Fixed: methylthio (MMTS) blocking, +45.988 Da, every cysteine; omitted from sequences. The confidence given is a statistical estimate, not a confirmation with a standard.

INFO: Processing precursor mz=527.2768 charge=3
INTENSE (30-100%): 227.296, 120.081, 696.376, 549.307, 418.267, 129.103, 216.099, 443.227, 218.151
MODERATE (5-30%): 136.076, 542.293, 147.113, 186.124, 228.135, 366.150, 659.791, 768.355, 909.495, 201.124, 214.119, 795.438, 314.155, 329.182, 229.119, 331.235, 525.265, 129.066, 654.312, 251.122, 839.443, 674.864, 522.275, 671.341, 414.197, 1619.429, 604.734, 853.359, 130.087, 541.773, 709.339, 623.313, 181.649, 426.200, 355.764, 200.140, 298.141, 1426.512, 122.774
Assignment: TNLNVENVFMSIAK
How sure: 99%
Other contenders: none in contention
Formula: C69H114N18O22S; Monoisotopic mass: 1578.8076 Da; Bonds covered: 12 of 13; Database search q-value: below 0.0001; Protein: Ras-related protein RABE1d (RABE1D, Q9LZD4); Species: Arabidopsis thaliana
Ions assigned: 120.08 -> imm(F); 129.10 -> y1-H2O; 130.09 -> y1-NH3; 147.11 -> y1; 186.12 -> internal-NV-CO; 200.14 -> y2-H2O; 201.12 -> y2-NH3; 214.12 -> internal-NV; 216.10 -> b2; 218.15 -> y2; 228.14 -> internal-NL; 229.12 -> internal-VE; 329.18 -> b3; 331.24 -> y3; 366.15 -> internal-FMS; 418.27 -> y4; 426.20 -> b4-NH3; 443.23 -> b4; 525.27 -> b5-NH3; 542.29 -> b5; 549.31 -> y5; 654.31 -> b6-NH3; 671.34 -> b6; 696.38 -> y6; 768.36 -> b7-NH3; 795.44 -> y7; 909.50 -> y8

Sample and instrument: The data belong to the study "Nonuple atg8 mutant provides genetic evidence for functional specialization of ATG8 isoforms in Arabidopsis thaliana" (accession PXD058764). Biological source: Arabidopsis thaliana. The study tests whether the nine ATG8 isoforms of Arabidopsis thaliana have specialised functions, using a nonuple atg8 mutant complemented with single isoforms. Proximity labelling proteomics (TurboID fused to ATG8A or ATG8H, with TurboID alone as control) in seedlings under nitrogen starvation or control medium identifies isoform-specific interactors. Sample conditions: strain: Col-0; material: seedlings, 7-day-old; extract: streptavidin pull-down of biotinylated proteins, on-bead trypsin digest. Protein cleavage by trypsin. Acquisition details: instrument Orbitrap Exploris 480, fragmentation HCD.